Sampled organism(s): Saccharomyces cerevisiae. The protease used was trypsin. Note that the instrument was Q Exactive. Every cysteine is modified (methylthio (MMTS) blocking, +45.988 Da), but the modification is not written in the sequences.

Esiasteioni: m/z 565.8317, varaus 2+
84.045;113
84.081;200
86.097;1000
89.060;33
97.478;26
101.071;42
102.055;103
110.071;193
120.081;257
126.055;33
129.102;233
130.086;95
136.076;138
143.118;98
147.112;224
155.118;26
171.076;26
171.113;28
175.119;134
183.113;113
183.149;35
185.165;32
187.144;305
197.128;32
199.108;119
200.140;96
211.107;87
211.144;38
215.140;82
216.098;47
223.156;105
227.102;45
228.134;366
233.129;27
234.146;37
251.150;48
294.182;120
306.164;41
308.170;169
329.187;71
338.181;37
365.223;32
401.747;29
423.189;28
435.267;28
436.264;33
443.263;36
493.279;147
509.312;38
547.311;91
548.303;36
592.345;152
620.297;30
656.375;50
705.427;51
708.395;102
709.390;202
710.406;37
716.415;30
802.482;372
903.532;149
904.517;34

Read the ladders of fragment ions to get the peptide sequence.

Precursor m/z 565.8317, charge 2+, neutral mass 1129.649 Da.

The y series is read from the C-terminus and starts from water plus a proton (19.018):
y1 147.112: +128.094 = K
y2 294.182: +147.070 = F
y3 365.223: +71.041 = A
y4 436.264: +71.041 = A
y5 493.279: +57.015 = G
y6 592.345: +99.066 = V
y7 705.427: +113.082 = L/I
y8 802.482: +97.055 = P
y9 903.532: +101.050 = T
From the last y ion to the whole peptide (MH+): 227.12 = possibly A + R, or L/I + N, or Q + V (order not shown)

b series, N-terminal end first, starting from the mass of a proton (1.007):
b2 228.134: +227.127 = possibly A + R, or L/I + N, or Q + V (order not shown)
b3 329.187: +101.053 = T

That gives <227.127>TPLVGAAFK; these steps do not settle the rest. Leu and Ile weigh the same, so both are written L.

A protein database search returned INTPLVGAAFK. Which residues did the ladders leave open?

Gap 227.127 -> IN (227.127)
Its calculated mass is 1129.650 Da, and the precursor gives 1129.649.

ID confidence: confident
Annotation: 86.097 [immonium L/I] | 802.482 [y8] | 228.134 [b2] | 120.081 [immonium F] | 129.102 [y1-H2O] | 147.112 [y1] | 84.081 [immonium K-NH3] | 592.345 [y6] | 903.532 [y9] | 493.279 [y5] | 294.182 [y2] | 199.108 [internal-TP] | 200.140 [a2] | 130.086 [y1-NH3] | 211.107 [b2-NH3] | 329.187 [b3] | 705.427 [y7] | 216.098 [internal-NT] | 211.144 [internal-PL] | 509.312 [internal-PLVGAA] | 443.263 [y9-H2O 2+] | 183.149 [internal-PL-CO] | 436.264 [y4] | 365.223 [y3] | 401.747 [y8 2+] | 171.113 [internal-TP-CO]